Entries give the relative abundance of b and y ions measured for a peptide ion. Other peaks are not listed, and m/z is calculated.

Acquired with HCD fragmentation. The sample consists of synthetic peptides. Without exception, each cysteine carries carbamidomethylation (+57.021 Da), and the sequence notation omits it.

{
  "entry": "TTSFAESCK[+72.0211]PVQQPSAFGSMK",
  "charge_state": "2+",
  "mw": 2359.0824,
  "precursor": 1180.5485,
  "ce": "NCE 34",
  "mz_array": [147.113,203.103,365.185,422.207,569.275,640.312,824.397,1276.635],
  "intensity_array": [0.218,0.091,0.156,0.275,0.134,0.135,1.000,0.400],
  "assignment": ["y1","b2","y3","y4","y5","y6","y8","y12"]
}

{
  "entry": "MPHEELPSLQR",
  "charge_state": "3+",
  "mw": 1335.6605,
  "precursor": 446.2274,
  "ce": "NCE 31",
  "mz_array": [175.119,208.634,229.101,248.105,252.150,300.677,303.178,312.626,366.159,369.168,416.262,417.694,461.210,486.261,495.202,503.294,554.791,600.346,603.317,624.245,713.430,737.329,834.381,842.473,921.413,971.516,1034.498],
  "intensity_array": [0.245,0.006,0.040,0.014,0.013,0.864,0.184,0.108,0.067,0.009,0.299,0.017,0.007,0.025,0.082,0.847,0.056,1.000,0.063,0.393,0.018,0.286,0.001,0.027,0.009,0.027,0.002],
  "assignment": ["y1","y3++","b2","b4++","y4++","y5++","y2","b5++","b3","b6++","y3","b7++","b8++","y8++","b4","y4","y9++","y5","y10++","b5","y6","b6","b7","y7","b8","y8","b9"]
}

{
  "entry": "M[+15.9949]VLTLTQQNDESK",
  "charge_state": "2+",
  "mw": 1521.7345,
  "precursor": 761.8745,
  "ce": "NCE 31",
  "mz_array": [147.113,234.145,247.111,360.195,461.243,475.215,478.214,592.257,675.375,720.316,848.374,949.422,1045.535,1062.506,1163.554,1276.638],
  "intensity_array": [0.353,0.155,1.000,0.778,0.195,0.076,0.141,0.164,0.032,0.329,0.069,0.496,0.068,0.023,0.845,0.520],
  "assignment": ["y1","y2","b2","b3","b4","y8++","y4","y5","b6","y6","y7","y8","b9","y9","y10","y11"]
}

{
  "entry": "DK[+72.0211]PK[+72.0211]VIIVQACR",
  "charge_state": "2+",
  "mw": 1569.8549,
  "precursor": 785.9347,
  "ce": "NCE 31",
  "mz_array": [175.119,316.150,406.187,579.837,613.319,698.879,712.388,938.556,1037.624],
  "intensity_array": [0.822,1.000,0.034,0.047,0.403,0.049,0.107,0.133,0.024],
  "assignment": ["y1","b2","y3","y9++","b4","b11++","b5","b7","b8"]
}

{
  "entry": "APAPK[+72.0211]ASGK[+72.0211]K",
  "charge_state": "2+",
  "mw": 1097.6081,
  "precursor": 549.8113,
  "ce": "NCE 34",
  "mz_array": [147.113,169.097,240.134,347.229,404.250,430.248,465.766,491.282,514.293,537.303,562.320,762.436,859.488,930.525,1027.578],
  "intensity_array": [0.101,0.533,0.195,0.024,0.035,1.000,0.117,0.111,0.193,0.017,0.210,0.126,0.854,0.301,0.039],
  "assignment": ["y1","b2","b3","y2","y3","y7++","y8++","y4","y9++","b5","y5","y6","y7","y8","y9"]
}

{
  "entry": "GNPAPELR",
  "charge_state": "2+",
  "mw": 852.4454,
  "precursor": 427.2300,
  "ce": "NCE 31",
  "mz_array": [172.072,175.119,257.653,269.124,288.203,293.171,340.162,341.698,417.246,514.298,566.257,585.336,682.388,796.431],
  "intensity_array": [0.207,0.264,0.176,0.056,0.190,0.007,0.074,0.360,0.049,1.000,0.016,0.231,0.489,0.002],
  "assignment": ["b2","y1","y4++","b3","y2","y5++","b4","y6++","y3","y4","b6","y5","y6","y7"]
}

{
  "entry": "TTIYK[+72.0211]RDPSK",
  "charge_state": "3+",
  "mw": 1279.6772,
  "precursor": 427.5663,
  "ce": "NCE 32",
  "mz_array": [147.113,203.103,234.145,301.666,316.187,331.198,401.725,446.225,475.751,483.256,524.277,539.798,567.793,590.322,602.326,679.366,802.442,835.467,950.494,965.505],
  "intensity_array": [0.323,0.343,0.167,0.022,0.010,1.000,0.045,0.032,0.013,0.561,0.009,0.835,0.020,0.399,0.031,0.010,0.101,0.001,0.034,0.179],
  "assignment": ["y1","b2","y2","y5++","b3","y3","y6++","y4","b7++","y7++","b8++","y8++","b9++","y9++","y5","b5","y6","b6","b7","y7"]
}

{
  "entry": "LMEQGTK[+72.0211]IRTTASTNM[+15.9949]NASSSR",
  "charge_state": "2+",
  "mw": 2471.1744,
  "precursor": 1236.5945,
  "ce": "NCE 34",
  "mz_array": [175.119,660.302,860.418,957.471,973.502,1489.768,1590.816,1704.859],
  "intensity_array": [1.000,0.154,0.247,0.402,0.151,0.822,0.475,0.723],
  "assignment": ["y1","b6","b7","y17++","b8","b13","b14","b15"]
}

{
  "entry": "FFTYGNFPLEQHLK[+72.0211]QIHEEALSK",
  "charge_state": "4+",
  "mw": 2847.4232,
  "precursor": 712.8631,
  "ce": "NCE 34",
  "mz_array": [147.113,234.145,295.144,347.229,396.192,418.266,547.309,625.671,627.838,658.021,676.351,684.380,707.044,752.910,813.410,816.939,881.460,926.494,938.002,986.529,1054.553,1060.063,1117.084,1145.595,1254.669,1367.753,1504.812],
  "intensity_array": [0.363,0.220,0.522,0.141,0.206,0.141,0.095,0.046,0.048,0.344,0.185,0.048,0.137,0.155,0.489,0.063,0.193,0.099,0.212,1.000,0.148,0.157,0.054,0.253,0.250,0.105,0.114],
  "assignment": ["y1","y2","b2","y3","b3","y4","y5","y15+++","y10++","y16+++","y6","y11++","y17+++","y12++","y7","y13++","y14++","y8","y15++","y16++","y9","y17++","y18++","y19++","y10","y11","y12"]
}

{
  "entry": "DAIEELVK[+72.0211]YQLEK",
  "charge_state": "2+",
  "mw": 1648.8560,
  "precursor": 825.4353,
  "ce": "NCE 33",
  "mz_array": [147.113,187.071,276.155,300.155,389.239,429.198,517.298,558.241,671.325,680.361,770.393,880.477,979.546,1092.630,1221.672,1350.715],
  "intensity_array": [0.257,0.339,0.202,0.416,0.328,0.260,0.390,0.357,0.138,0.798,0.109,1.000,0.748,0.514,0.392,0.514],
  "assignment": ["y1","b2","y2","b3","y3","b4","y4","b5","b6","y5","b7","y6","y7","y8","y9","y10"]
}

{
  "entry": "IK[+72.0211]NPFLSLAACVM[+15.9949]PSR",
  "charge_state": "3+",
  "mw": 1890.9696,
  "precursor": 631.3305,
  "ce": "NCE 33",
  "mz_array": [175.119,314.207,336.689,359.204,393.231,428.250,436.747,493.289,506.239,525.303,605.308,672.372,872.488],
  "intensity_array": [0.578,0.453,0.267,0.618,0.224,1.000,0.316,0.138,0.386,0.234,0.584,0.657,0.403],
  "assignment": ["y1","b2","b5++","y3","b6++","b3","b7++","b8++","y4","b4","y5","b5","b7"]
}

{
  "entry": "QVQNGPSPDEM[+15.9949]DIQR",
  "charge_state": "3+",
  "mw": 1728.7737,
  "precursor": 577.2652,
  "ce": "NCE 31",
  "mz_array": [175.119,208.634,228.134,266.148,303.178,339.666,356.193,416.262,470.236,510.227,527.257,531.289,553.743,624.310,630.780,678.324,711.342,801.365,807.367,922.393,1019.446,1106.478],
  "intensity_array": [0.537,0.013,0.135,0.013,0.370,0.044,0.109,0.239,0.142,1.000,0.182,0.346,0.047,0.046,0.009,0.156,0.095,0.044,0.176,0.200,0.203,0.011],
  "assignment": ["y1","y3++","b2","y4++","y2","y5++","b3","y3","b4","y8++","b5","y4","y9++","b6","y11++","y5","b7","y14++","y6","y7","y8","y9"]
}

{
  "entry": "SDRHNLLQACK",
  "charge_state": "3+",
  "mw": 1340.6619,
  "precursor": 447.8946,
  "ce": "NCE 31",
  "mz_array": [147.113,203.066,248.617,253.623,305.638,307.143,310.165,359.167,362.180,378.181,418.722,482.752,496.226,506.239,518.270,570.309,598.285,610.269,619.323,723.353,732.407,836.437,846.450,1035.533],
  "intensity_array": [0.626,0.028,0.074,0.009,1.000,0.278,0.061,0.282,0.676,0.353,0.187,0.218,0.269,0.682,0.192,0.047,0.006,0.317,0.490,0.148,0.073,0.049,0.069,0.024],
  "assignment": ["y1","b2","b4++","y4++","b5++","y2","y5++","b3","b6++","y3","b7++","b8++","b4","y4","b9++","y9++","b10++","b5","y5","b6","y6","b7","y7","b9"]
}

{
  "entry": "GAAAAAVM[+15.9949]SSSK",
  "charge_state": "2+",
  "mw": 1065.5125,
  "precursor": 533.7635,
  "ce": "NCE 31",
  "mz_array": [129.066,147.113,200.103,234.145,271.140,321.177,342.177,363.179,408.209,413.214,555.244,654.313,725.350,796.387,833.382,867.424,938.461],
  "intensity_array": [0.662,0.095,1.000,0.082,0.555,0.135,0.258,0.028,0.190,0.050,0.244,0.431,0.908,0.878,0.017,0.258,0.069],
  "assignment": ["b2","y1","b3","y2","b4","y3","b5","y7++","y4","b6","y5","y6","y7","y8","b10","y9","y10"]
}